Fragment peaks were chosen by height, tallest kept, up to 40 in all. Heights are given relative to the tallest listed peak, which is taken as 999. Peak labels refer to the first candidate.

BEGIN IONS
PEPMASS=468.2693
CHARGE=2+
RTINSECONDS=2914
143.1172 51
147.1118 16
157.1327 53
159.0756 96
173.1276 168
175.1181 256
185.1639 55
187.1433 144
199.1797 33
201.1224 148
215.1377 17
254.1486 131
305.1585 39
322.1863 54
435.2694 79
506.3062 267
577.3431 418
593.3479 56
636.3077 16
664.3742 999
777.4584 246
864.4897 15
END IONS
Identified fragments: y1+ +R 175.1181, y2+ +F 322.1863, y3+ +L 435.2694, y4+ +A 506.3062, y5+ +A 577.3431, y6+ +S 664.3742, y7+ +L 777.4584, y8+ +S 864.4897, b2+ +AS 159.0756, y2-NH3+ 305.1585, b3-H2O+ 254.1486, internal-SL-CO 173.1276, internal-SL 201.1224
Peptide: ASLSAALFR
P(correct): 99%
Close rivals: none in contention
Modifications: none
Elemental formula: C42H70N12O12
Calculated mass: 934.5236 Da
Mass error: +0.5 ppm
Matched intensity: 87%
Precursor neutral mass: 934.524 Da

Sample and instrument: Protease: trypsin. Instrument for these spectra: Q Exactive HF.